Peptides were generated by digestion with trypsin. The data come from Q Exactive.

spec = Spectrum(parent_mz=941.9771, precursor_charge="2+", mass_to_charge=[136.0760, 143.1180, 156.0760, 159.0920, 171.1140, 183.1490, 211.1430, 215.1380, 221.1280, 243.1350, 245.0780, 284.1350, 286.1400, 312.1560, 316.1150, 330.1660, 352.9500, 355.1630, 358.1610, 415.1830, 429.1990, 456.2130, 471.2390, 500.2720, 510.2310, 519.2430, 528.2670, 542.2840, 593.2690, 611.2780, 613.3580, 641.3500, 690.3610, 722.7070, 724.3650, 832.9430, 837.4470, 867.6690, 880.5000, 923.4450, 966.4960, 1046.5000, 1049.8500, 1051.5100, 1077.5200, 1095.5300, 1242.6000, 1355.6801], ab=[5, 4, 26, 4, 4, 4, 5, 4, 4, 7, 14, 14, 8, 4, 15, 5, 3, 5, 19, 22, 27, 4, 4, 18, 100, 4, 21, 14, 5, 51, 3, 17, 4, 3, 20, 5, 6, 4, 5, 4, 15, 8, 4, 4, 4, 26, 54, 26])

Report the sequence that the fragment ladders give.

Neutral mass 1881.940 Da (precursor m/z 941.9771, 2+).

y ions read from the C-terminal end; the starting point is water plus a proton (19.018):
y1 156.0760: +137.0582 = H
y 284.1350: +128.0590 = a gap that fits Q, or A + G (order open)
y 510.2310: +226.0960 = a gap that fits E + P (order open)
y 611.2780: +101.0470 = T
y 724.3650: +113.0870 = L/I
y 837.4470: +113.0820 = L/I
y 966.4960: +129.0490 = E
y 1095.5300: +129.0340 = E
y 1242.6000: +147.0700 = F
y 1355.6801: +113.0801 = L/I
Step from the final y ion to the whole peptide (MH+): 527.27 = residues not identified by this step

b series, N-terminal end first, starting from the mass of a proton (1.007):
b2 171.1140: +170.1067 = a gap that fits A + V, or G + L/I (order open)
b3 286.1400: +115.0260 = D
b4 415.1830: +129.0430 = E
b5 528.2670: +113.0840 = L/I
b6 641.3500: +113.0830 = L/I
b 1046.5000: +405.1500 = residues not identified by this step

That gives [gap 170.1067]DELLFEELLT[gap 226.0960][gap 128.0590]H; these steps do not settle the rest. Read L as L or I.

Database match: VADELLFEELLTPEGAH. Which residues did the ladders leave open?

170.1067: VA, 170.106 by calculation
226.0960: PE, 226.095 by calculation
128.0590: GA, 128.059 by calculation
Whole peptide: calculated 1881.936 Da, measured 1881.940.

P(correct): 99%
Peak assignments: 143.1180 a2, 156.0760 y1, 171.1140 b2, 215.1380 internal LT, 243.1350 internal EL, 245.0780 internal DE, 284.1350 y3, 286.1400 b3, 316.1150 internal ADE, 355.1630 internal PEGA, 358.1610 internal DEL, 415.1830 b4, 429.1990 internal ADEL, 500.2720 a5, 510.2310 y5, 519.2430 internal LFEE, 528.2670 b5, 593.2690 y6-H2O, 611.2780 y6, 613.3580 a6, 641.3500 b6, 724.3650 y7, 837.4470 y8, 966.4960 y9, 1046.5000 b9, 1077.5200 y10-H2O, 1095.5300 y10, 1242.6000 y11, 1355.6801 y12